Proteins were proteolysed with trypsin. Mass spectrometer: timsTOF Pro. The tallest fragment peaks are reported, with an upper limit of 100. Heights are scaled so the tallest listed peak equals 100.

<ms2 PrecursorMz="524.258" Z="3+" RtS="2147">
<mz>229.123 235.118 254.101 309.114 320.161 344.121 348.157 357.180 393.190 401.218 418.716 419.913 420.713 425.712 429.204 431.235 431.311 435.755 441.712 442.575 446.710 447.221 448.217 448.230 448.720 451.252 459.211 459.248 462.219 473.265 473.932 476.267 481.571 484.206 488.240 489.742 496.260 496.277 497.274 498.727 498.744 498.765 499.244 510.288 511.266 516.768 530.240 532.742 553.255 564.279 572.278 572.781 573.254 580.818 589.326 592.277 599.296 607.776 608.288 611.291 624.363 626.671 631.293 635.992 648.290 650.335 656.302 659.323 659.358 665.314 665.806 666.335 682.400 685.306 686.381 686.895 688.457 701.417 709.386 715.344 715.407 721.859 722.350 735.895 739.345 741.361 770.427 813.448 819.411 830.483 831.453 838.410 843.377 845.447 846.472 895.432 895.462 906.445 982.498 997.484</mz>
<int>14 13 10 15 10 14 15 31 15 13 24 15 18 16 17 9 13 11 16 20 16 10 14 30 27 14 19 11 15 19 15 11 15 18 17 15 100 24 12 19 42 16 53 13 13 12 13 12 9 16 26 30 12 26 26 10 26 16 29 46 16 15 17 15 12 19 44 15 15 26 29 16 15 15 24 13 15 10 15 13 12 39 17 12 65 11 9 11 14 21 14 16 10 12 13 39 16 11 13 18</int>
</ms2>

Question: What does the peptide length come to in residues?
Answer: A total of 15 residues.

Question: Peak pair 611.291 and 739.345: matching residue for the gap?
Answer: The difference is 128.054, which corresponds to glutamine (Q), residue mass 128.059.

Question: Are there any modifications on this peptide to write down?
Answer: None.

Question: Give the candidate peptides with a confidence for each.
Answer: GALDAFTGVQDPHSR (confident)

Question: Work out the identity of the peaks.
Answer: 320.161 is internal-AFT, 357.180 is b(4)+, 447.221 is internal-LDAF, 448.217 is y(8)++, 481.571 is y(13)+++, 489.742 is y(9)-H2O++, 496.260 is y(4)+, 498.744 is y(9)++, 572.278 is y(10)++, 572.781 is y(10)++ isotope, 599.296 is y(11)-NH3++, 611.291 is y(5)+, 656.302 is y(12)-H2O++, 665.314 is y(12)++, 715.344 is b(8)-H2O+, 721.859 is y(13)++, 739.345 is y(6)+, 838.410 is y(7)+, 895.432 is y(8)+